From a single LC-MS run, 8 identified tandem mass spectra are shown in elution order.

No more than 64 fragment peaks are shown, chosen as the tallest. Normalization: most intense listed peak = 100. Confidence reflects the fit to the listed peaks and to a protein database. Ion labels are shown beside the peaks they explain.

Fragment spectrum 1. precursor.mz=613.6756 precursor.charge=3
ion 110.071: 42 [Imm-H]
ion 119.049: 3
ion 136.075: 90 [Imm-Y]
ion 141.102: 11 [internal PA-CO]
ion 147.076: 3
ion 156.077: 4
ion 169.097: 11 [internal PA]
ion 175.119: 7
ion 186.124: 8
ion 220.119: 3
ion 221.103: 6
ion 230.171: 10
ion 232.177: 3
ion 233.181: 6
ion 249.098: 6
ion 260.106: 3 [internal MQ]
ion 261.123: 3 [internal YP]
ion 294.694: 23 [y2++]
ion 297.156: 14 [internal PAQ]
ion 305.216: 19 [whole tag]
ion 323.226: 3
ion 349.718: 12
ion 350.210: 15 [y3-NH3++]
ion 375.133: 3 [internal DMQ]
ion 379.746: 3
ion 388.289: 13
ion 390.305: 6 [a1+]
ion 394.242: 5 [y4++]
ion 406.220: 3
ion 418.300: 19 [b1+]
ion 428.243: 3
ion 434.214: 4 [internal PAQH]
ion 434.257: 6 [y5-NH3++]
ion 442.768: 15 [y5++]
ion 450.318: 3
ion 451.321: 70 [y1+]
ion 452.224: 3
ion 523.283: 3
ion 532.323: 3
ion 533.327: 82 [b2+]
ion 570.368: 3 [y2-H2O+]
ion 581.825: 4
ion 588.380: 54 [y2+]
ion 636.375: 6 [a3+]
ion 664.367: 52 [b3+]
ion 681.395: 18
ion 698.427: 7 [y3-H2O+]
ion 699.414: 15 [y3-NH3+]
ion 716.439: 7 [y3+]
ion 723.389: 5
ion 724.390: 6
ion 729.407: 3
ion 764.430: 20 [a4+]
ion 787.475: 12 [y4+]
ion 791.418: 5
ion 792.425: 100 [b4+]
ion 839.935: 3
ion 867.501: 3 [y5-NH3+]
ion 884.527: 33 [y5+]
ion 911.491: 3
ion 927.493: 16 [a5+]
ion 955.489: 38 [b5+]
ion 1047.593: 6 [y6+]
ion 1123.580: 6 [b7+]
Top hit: [TMTpro]-IDMQYPAQHK[TMTpro]
Certainty: near certain
Precursor mass error: +2.4 ppm | Bonds covered: 9 of 9 | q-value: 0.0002 | Species: Homo sapiens | Order not shown by the fragments: none

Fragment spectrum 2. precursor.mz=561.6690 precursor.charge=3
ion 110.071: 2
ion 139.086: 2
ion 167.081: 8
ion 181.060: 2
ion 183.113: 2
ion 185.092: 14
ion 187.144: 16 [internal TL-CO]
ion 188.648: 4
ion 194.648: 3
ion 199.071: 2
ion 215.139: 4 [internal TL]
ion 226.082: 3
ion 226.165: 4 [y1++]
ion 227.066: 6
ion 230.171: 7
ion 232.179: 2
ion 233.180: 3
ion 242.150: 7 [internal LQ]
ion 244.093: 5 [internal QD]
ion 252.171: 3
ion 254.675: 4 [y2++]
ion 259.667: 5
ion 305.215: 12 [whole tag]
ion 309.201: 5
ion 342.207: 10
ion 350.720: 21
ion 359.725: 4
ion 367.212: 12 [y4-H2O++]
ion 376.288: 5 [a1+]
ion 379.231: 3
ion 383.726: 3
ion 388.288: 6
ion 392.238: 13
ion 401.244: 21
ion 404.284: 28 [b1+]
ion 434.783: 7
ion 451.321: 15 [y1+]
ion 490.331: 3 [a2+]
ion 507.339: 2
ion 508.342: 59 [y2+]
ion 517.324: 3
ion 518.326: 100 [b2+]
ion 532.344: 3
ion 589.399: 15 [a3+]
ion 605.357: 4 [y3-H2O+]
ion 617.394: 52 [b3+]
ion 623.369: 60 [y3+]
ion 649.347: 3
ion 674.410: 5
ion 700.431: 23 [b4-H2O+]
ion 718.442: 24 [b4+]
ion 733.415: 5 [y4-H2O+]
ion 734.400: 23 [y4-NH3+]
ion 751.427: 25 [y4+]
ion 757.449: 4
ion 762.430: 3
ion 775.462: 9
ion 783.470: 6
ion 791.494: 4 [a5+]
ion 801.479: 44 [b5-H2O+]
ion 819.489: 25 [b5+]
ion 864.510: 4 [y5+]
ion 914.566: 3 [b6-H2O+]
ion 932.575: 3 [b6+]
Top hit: [TMTpro]-VNVTTLQDGK[TMTpro]
Certainty: near certain
Precursor mass error: -0.5 ppm | Bonds covered: 9 of 9 | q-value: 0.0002 | Species: Homo sapiens | Order not shown by the fragments: none

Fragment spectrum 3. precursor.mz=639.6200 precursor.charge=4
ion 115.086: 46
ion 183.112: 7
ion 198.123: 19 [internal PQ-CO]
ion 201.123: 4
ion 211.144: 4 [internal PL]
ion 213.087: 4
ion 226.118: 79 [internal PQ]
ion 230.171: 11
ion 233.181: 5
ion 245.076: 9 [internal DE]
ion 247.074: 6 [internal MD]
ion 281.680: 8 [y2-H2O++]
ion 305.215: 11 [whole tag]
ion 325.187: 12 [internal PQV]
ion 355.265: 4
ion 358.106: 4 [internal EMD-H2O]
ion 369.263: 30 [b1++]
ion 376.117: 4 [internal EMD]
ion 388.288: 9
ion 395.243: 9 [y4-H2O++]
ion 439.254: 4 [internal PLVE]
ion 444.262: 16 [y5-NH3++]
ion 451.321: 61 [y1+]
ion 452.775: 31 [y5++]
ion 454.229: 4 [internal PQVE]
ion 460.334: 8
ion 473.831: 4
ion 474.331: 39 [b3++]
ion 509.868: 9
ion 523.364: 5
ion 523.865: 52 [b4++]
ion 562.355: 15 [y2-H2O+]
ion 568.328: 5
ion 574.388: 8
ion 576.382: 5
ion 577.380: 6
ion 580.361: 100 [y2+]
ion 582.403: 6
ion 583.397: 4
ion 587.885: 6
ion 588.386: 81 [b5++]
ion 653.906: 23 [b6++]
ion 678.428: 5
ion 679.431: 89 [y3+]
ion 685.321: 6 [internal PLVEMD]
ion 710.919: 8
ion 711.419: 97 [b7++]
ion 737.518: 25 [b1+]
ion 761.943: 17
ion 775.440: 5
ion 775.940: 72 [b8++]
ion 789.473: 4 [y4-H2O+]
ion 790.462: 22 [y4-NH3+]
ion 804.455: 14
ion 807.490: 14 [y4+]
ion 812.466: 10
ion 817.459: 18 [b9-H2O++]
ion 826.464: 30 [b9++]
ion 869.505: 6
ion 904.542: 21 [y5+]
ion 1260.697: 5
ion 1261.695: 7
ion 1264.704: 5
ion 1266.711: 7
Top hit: [TMTpro]-K[TMTpro]PLVEMDETPQVEK[TMTpro]
Certainty: near certain
Precursor mass error: +0.4 ppm | Bonds covered: 12 of 13 | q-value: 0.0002 | Species: Homo sapiens | Order not shown by the fragments: P2-L3

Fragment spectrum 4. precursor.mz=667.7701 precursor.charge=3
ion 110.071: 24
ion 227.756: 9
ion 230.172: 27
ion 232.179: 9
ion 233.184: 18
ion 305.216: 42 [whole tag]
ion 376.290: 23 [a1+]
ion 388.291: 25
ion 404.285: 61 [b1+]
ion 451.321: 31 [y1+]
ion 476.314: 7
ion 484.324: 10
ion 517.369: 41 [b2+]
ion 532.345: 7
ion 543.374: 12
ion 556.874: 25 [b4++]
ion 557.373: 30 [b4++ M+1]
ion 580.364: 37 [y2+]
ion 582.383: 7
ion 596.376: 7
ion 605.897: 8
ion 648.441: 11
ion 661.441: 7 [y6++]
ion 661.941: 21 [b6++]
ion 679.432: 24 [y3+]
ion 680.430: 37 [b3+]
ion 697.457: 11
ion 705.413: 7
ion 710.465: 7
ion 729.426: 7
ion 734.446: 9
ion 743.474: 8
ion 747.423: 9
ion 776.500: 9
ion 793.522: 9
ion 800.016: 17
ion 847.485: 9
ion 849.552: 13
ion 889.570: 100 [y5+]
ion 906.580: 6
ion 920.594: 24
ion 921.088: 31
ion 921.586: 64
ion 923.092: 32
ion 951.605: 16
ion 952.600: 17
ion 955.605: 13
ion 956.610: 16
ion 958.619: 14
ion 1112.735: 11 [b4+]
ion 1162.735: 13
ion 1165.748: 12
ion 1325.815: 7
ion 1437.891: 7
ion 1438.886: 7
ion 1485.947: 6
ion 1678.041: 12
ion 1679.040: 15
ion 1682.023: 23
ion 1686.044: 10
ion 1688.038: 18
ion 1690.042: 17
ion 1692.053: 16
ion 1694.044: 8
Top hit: [TMTpro]-VIYK[TMTpro]PIVEK[TMTpro]
Certainty: near certain
Precursor mass error: +1.4 ppm | Bonds covered: 7 of 8 | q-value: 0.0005 | Species: Homo sapiens | Order not shown by the fragments: P5-I6

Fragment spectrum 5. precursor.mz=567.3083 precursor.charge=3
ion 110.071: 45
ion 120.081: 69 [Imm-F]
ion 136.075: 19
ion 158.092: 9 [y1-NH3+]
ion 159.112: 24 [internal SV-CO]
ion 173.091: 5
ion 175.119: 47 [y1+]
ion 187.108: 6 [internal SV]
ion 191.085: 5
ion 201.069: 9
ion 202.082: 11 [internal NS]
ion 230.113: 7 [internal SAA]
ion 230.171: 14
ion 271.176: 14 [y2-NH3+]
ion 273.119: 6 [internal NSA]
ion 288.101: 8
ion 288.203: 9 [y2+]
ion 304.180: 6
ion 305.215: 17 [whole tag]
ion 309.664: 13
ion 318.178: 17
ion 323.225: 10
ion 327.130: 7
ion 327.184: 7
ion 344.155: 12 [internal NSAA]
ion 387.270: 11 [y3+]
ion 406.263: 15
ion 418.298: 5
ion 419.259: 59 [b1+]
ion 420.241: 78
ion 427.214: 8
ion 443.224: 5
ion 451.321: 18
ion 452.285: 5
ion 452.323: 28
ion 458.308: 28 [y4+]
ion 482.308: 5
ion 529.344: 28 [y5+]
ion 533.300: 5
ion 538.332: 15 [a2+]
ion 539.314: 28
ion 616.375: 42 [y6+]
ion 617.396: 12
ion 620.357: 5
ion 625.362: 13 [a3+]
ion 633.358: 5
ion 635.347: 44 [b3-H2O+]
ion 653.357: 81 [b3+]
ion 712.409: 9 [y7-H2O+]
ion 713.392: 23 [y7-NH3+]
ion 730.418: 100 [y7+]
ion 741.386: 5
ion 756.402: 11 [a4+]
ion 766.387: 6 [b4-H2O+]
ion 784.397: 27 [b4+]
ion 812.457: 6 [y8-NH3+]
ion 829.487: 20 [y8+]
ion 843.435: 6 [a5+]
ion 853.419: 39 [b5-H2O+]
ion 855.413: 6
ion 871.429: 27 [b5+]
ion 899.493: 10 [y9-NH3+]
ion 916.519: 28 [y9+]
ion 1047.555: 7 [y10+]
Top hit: [TMTpro]-NFSMSVNSAAVLR
Certainty: near certain
Precursor mass error: -1.0 ppm | Bonds covered: 11 of 12 | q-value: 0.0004 | Species: Homo sapiens | Order not shown by the fragments: F2-S3

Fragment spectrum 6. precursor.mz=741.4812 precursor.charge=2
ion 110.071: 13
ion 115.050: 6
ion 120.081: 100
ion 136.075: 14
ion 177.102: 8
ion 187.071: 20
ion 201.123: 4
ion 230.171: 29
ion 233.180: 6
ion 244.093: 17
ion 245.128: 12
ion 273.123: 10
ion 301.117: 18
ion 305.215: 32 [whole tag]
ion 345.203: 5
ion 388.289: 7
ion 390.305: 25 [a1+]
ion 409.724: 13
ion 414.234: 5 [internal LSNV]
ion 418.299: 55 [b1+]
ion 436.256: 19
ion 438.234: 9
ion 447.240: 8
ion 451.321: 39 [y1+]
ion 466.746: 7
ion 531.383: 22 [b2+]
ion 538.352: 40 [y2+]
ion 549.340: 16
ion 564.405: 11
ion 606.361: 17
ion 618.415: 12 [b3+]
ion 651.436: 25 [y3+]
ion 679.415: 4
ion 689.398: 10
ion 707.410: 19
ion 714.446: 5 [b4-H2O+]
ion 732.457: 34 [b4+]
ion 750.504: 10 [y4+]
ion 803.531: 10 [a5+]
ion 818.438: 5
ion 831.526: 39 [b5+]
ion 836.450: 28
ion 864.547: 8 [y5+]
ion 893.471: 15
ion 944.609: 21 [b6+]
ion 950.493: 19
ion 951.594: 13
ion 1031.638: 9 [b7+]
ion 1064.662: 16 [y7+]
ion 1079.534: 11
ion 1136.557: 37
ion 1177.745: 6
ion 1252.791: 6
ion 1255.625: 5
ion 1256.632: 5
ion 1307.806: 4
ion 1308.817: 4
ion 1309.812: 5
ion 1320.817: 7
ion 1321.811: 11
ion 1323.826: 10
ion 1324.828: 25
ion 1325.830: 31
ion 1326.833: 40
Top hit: [TMTpro]-ILSNVISK[TMTpro]
Certainty: near certain
Precursor mass error: +0.3 ppm | Bonds covered: 7 of 7 | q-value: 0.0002 | Species: Homo sapiens | Order not shown by the fragments: none

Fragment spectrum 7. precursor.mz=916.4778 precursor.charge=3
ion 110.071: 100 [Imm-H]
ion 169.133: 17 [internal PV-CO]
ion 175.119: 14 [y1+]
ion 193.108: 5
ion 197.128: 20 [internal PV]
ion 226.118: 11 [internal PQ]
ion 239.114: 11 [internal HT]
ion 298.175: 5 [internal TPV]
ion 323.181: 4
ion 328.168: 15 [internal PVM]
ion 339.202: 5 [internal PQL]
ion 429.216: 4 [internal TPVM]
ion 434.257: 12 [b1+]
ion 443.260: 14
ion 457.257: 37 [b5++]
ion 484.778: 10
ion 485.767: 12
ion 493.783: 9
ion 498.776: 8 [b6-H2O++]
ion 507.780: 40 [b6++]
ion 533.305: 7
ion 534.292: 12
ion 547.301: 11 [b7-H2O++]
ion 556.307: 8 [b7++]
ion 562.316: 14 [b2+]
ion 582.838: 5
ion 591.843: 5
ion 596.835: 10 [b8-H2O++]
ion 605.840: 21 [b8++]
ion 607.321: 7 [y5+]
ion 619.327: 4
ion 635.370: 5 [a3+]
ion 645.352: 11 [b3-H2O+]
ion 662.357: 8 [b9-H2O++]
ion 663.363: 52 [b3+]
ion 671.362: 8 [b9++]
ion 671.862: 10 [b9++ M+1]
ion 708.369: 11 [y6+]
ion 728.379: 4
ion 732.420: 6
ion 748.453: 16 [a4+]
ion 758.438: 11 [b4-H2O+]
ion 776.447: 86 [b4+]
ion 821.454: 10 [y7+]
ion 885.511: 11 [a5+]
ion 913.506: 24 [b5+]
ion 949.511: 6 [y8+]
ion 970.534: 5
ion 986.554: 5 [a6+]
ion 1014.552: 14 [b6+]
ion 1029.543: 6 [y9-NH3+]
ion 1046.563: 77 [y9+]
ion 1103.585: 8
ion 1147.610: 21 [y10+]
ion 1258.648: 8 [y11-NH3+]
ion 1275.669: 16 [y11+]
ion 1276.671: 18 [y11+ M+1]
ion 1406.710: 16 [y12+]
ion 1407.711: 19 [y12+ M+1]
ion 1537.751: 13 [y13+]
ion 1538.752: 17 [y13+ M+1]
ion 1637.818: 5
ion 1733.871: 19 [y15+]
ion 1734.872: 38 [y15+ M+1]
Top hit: [TMTpro]-EQTLHTPVMMQTPQLTSTIMR
Certainty: near certain
Precursor mass error: -0.9 ppm | Bonds covered: 17 of 20 | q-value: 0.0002 | Species: Homo sapiens | Order not shown by the fragments: S17-M20

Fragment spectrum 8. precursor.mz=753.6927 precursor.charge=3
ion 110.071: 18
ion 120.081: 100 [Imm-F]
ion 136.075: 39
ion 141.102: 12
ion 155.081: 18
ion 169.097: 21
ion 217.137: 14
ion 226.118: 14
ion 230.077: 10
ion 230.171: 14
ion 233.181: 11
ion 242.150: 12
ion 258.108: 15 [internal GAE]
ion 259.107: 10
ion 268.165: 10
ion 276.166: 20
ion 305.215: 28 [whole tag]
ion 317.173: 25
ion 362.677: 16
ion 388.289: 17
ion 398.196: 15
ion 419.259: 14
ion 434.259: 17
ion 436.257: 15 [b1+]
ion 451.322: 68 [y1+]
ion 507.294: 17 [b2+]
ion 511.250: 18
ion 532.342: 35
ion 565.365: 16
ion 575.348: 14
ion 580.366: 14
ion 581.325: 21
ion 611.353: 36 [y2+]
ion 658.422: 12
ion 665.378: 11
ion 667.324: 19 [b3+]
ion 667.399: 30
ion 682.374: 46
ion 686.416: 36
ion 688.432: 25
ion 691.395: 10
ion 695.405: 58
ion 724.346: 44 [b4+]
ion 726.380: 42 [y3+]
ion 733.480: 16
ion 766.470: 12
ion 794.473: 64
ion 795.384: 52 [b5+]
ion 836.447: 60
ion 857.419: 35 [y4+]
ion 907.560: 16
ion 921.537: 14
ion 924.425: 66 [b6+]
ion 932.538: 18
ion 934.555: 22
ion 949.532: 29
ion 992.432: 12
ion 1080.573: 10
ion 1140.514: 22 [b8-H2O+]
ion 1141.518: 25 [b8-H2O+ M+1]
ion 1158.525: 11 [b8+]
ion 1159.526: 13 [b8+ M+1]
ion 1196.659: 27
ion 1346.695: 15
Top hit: [TMTpro]-MAC[Carbamidomethyl]GAEFSMIMDC[Carbamidomethyl]K[TMTpro]
Certainty: near certain
Precursor mass error: +1.8 ppm | Bonds covered: 11 of 13 | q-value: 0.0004 | Species: Homo sapiens | Order not shown by the fragments: F7-S8, M9-I10

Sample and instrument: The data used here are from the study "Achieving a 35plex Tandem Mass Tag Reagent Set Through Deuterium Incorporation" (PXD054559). Taxon: Homo sapiens. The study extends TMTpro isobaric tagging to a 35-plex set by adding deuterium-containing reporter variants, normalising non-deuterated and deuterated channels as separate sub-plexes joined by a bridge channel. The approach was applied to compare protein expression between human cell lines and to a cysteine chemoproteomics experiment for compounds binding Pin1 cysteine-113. Experimental condition: material: cells. The digestion used trypsin. The data were collected using HCD fragmentation.